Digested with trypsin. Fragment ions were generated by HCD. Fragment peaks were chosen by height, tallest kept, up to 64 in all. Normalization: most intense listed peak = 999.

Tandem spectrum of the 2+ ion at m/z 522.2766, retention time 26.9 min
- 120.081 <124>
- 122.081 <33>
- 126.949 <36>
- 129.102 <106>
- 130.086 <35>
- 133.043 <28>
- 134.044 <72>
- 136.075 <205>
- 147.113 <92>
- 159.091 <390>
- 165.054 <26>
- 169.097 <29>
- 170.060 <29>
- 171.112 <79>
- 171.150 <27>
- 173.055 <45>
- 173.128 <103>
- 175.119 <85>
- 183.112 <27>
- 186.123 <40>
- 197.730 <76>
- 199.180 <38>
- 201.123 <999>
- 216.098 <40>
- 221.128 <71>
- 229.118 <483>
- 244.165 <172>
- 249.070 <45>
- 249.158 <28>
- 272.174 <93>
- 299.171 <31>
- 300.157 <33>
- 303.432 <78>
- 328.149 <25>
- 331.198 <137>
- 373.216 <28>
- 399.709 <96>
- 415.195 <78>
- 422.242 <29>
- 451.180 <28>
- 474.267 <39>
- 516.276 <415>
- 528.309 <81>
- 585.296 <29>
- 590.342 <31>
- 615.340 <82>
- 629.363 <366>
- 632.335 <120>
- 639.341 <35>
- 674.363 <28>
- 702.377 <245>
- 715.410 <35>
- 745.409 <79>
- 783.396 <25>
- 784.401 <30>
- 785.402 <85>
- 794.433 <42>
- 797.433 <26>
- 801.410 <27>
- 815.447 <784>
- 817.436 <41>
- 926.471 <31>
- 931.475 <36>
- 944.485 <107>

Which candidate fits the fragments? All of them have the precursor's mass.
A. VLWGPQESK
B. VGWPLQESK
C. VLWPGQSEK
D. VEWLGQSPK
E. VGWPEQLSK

Answer: D, VEWLGQSPK. b and y ions matched: 2 for A, 2 for B, 2 for C, 10 for D and 2 for E.

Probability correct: 90%
Fragment ions: 147.113 = y1 | 244.165 = y2 | 331.198 = y3 | 516.276 = y5 | 629.363 = y6 | 815.447 = y7 | 944.485 = y8 | 229.118 = b2 | 415.195 = b3 | 585.296 = b5 | 129.102 = y1-18 | 130.086 = y1-17 | 221.128 = y4-18^2 | 797.433 = y7-18 | 399.709 = y7-17^2 | 926.471 = y8-18 | 201.123 = a2 | 171.112 = int(LG) | 216.098 = int(QS) | 299.171 = int(LGQ) | 159.091 = imm W